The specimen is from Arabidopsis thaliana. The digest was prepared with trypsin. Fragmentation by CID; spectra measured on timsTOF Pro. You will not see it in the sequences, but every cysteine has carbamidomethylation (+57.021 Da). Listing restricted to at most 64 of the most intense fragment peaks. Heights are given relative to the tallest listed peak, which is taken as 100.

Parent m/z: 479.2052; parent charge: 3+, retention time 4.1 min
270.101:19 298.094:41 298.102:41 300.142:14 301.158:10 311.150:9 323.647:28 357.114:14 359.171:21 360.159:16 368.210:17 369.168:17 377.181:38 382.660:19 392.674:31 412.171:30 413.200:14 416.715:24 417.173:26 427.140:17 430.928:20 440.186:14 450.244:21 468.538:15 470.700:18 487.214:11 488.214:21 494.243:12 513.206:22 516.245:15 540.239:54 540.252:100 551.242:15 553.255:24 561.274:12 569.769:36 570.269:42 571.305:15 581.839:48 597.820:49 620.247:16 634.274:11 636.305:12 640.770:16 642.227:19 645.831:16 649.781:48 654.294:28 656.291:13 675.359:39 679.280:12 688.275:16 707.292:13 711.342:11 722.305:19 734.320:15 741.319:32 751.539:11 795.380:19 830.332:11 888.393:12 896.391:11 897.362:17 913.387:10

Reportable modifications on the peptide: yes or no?
No, nothing to report.

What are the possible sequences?
1. HCPKGDSNYSDR - high, 99%

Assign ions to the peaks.
377.181 is y3, 540.239 is y4, 654.294 is y5, 741.319 is y6, 913.387 is y8, 569.769 is y10++, 649.781 is y11++, 298.094 is b2, 896.391 is b8, 359.171 is y3-H2O, 360.159 is y3-NH3, 640.770 is y11-H2O++, 382.660 is b7-H2O++, 440.186 is b8-NH3++, 270.101 is a2, 570.269 is y10++ iso1

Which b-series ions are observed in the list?
b2 and b8.

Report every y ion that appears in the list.
y3, y4, y5, y6, y8, y10 and y11.